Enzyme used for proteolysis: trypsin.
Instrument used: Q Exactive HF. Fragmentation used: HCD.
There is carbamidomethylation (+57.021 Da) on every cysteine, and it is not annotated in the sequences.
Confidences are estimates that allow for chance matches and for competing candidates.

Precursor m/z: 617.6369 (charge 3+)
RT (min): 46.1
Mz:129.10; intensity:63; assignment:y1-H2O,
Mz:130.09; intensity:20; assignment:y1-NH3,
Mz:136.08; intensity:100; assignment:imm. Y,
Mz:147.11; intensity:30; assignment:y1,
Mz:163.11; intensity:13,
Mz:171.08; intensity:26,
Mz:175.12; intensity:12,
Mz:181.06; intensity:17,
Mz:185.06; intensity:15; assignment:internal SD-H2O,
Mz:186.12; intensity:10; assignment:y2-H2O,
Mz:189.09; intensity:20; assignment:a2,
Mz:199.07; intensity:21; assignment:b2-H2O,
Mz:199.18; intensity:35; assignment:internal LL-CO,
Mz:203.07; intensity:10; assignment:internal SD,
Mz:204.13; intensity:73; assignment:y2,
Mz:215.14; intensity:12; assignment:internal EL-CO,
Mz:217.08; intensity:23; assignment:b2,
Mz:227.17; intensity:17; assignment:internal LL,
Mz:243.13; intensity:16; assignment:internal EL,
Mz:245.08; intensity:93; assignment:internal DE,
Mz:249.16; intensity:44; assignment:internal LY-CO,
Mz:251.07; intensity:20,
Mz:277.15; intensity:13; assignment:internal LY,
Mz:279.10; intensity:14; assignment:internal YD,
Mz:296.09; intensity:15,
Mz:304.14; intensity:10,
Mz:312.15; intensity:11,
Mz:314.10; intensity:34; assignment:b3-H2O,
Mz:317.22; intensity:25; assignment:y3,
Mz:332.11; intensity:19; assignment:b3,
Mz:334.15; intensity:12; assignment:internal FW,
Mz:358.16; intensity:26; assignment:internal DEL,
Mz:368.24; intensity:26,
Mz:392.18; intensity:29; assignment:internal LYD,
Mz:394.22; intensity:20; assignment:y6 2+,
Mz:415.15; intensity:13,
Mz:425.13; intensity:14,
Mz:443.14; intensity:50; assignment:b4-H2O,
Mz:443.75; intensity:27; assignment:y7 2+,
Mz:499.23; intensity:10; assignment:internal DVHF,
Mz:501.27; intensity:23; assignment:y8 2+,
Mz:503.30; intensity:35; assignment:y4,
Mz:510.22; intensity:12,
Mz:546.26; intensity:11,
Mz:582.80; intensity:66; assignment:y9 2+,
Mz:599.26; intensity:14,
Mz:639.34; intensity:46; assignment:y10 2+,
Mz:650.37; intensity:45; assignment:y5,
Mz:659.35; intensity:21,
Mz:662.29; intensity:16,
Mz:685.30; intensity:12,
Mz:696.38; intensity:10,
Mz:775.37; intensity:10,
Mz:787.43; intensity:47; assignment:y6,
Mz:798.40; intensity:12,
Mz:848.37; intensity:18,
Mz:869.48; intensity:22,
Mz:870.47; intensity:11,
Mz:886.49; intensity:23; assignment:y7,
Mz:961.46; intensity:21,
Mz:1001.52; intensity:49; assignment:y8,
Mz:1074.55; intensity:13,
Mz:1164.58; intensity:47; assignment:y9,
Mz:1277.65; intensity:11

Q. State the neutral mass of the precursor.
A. 1849.889 Da, obtained as 3 × (m/z − 1.00728).

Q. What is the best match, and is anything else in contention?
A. ESDELLYDVHFWIGK [99%]

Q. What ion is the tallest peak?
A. m/z 136.08, ion imm. Y, the immonium ion of tyrosine.

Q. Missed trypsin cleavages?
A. No missed cleavages.